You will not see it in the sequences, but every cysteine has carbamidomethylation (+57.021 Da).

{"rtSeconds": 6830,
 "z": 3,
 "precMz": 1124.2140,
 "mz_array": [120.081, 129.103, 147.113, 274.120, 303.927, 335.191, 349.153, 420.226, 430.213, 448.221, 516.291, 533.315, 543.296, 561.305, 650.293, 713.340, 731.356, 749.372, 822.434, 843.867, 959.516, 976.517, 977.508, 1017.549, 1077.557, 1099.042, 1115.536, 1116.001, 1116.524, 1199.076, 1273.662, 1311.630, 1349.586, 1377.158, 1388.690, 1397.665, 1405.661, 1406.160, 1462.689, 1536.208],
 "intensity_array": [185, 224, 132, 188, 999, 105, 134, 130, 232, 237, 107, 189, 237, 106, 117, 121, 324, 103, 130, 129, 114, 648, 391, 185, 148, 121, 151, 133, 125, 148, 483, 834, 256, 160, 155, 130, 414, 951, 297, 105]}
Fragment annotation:
120.081	imm(F)
129.103	a2
147.113	y1
335.191	y3
420.226	a5
430.213	b5-H2O
448.221	b5
543.296	b6-H2O
561.305	b6
731.356	b8-H2O
749.372	b8
822.434	y8
976.517	y10
1077.557	y11
1273.662	y13
1311.630	y24(2+)
1377.158	y25(2+)
1388.690	y14
1405.661	y26(2+)
1406.160	y26(2+) 13C
Peptide call: GVGSFIGMPESLFYCSLHDPVTPGPAGYVTSK (confidence 0.90)
Calculated monoisotopic mass: 3369.6050 Da | Precursor mass error: +4.5 ppm | Share of listed intensity explained: 59% | Backbone bonds with an ion: 11 of 31 | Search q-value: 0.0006 | Protein match: Queuine tRNA-ribosyltransferase accessory subunit 2 (Qtrt2, B8ZXI1) | Position in protein: 80-111 | Observed mass: 3369.620 Da | Residues whose order the peaks leave open: G1-F5, P9-H18, P20-V21, P23-G24, P25-V29, T30-S31

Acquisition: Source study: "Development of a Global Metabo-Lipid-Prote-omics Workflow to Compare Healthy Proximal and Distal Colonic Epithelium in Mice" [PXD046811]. organism=Mus musculus. The sample: genotype: wild type; health: healthy. Protein cleavage by trypsin. MS/MS on Q Exactive HF-X, fragmentation by HCD.